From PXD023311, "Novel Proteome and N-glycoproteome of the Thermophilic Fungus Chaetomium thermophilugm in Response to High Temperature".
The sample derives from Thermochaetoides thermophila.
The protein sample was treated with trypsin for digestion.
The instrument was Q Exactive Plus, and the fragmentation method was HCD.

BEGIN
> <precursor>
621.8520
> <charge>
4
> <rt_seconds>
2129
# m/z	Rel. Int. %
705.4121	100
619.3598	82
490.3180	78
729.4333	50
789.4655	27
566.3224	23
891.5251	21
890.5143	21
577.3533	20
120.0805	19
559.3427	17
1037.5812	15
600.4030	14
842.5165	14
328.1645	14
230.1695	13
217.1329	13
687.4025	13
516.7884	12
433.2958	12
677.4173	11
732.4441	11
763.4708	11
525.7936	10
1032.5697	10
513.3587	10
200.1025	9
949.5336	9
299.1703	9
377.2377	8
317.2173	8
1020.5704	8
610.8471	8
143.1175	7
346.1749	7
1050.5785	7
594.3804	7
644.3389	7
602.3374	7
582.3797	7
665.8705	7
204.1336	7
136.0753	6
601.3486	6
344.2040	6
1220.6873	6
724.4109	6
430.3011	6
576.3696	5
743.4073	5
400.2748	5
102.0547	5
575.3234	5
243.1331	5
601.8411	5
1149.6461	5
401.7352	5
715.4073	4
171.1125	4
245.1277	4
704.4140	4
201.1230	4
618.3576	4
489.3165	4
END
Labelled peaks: 433.30 -> y2 +GK[+229.1629]; 619.36 -> y3 +E[+57.0215]; 732.44 -> y4 +I; 789.47 -> y5 +G; 890.51 -> y6 +T; 1037.58 -> y7 +F; 377.24 -> b1 +[+229.1629]-F; 490.32 -> b2 +L; 577.35 -> b3 +S; 705.41 -> b4 +Q; 949.53 -> b6 +PF; 1050.58 -> b7 +T; 1149.65 -> b8 +V; 1220.69 -> b9 +A; 601.35 -> y3-H2O; 602.34 -> y3-NH3; 559.34 -> b3-H2O; 687.40 -> b4-H2O; 1032.57 -> b7-H2O; 677.42 -> a4; 143.12 -> int(VA-CO); 171.11 -> int(VA); 200.10 -> int(AQ); 201.12 -> int(LS); 217.13 -> int(PF-CO); 245.13 -> int(PF); 299.17 -> int(VAQ); 328.16 -> int(PFT-H2O); 346.17 -> int(PFT); 644.34 -> int(PFTVAQ); 120.08 -> Imm-F; 230.17 -> whole tag; 891.53 -> y6 M+1
Rank 1: [+229.1629]-FLSQPFTVAQVFTGIE[+57.0215]GK[+229.1629]
Conf.: 90%
Modifications: a TMT 6/10/11-plex tag on the N-terminus, carbamidomethylation on E16 and a TMT 6/10/11-plex tag on K18
Formula: C111[13C]8H184N24[15N]2O31
Calculated monoisotopic mass: 2483.3830 Da
Error: -1.6 ppm
Matched intensity: 68%
Bond coverage: 14 of 17
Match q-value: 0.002
From protein: ATP synthase subunit beta (CTHT_0006240, G0RYC9)
Location: 455-472
Taxon: Chaetomium thermophilum
Observed mass: 2483.379 Da